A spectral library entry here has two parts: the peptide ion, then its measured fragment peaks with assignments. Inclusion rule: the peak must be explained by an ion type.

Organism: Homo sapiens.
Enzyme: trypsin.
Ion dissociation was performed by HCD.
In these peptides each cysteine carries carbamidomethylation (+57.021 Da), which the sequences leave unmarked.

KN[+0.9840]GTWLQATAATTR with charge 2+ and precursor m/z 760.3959
x: 159.092 rel: 9 assignment: imm. W
x: 175.119 rel: 22 assignment: y1
x: 226.118 rel: 70 assignment: b2-H2O
x: 227.102 rel: 4 assignment: b2-NH3
x: 244.129 rel: 77 assignment: b2
x: 276.165 rel: 6 assignment: y2
x: 377.215 rel: 17 assignment: y3
x: 448.253 rel: 23 assignment: y4
x: 519.290 rel: 24 assignment: y5
x: 588.284 rel: 6 assignment: b5
x: 620.338 rel: 38 assignment: y6
x: 683.345 rel: 6 assignment: b6-H2O
x: 691.370 rel: 65 assignment: y7
x: 701.358 rel: 27 assignment: b6
x: 751.390 rel: 34 assignment: precursor-H2O^2
x: 751.890 rel: 46 assignment: precursor-NH3^2
x: 819.436 rel: 100 assignment: y8
x: 829.425 rel: 9 assignment: b7
x: 932.516 rel: 67 assignment: y9
x: 1118.605 rel: 21 assignment: y10
x: 1276.661 rel: 91 assignment: y12
x: 1391.697 rel: 53 assignment: y13
How sure: high, 99%

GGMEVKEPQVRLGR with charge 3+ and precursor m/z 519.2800
x: 175.119 rel: 19 assignment: y1
x: 232.140 rel: 20 assignment: y2
x: 246.091 rel: 22 assignment: b3
x: 345.224 rel: 6 assignment: y3
x: 347.138 rel: 13 assignment: a4
x: 357.122 rel: 6 assignment: b4-H2O
x: 375.134 rel: 37 assignment: b4
x: 404.743 rel: 6 assignment: y7-NH3^2
x: 413.256 rel: 100 assignment: y7^2
x: 446.207 rel: 12 assignment: a5
x: 468.772 rel: 9 assignment: y8-H2O^2
x: 474.202 rel: 14 assignment: b5
x: 477.776 rel: 27 assignment: y8^2
x: 533.312 rel: 6 assignment: y9-NH3^2
x: 541.826 rel: 90 assignment: y9^2
x: 591.360 rel: 75 assignment: y10^2
x: 646.879 rel: 7 assignment: y11-H2O^2
x: 655.880 rel: 33 assignment: y11^2
x: 731.340 rel: 23 assignment: b7
x: 808.481 rel: 8 assignment: y7-NH3
How sure: fairly high, 90%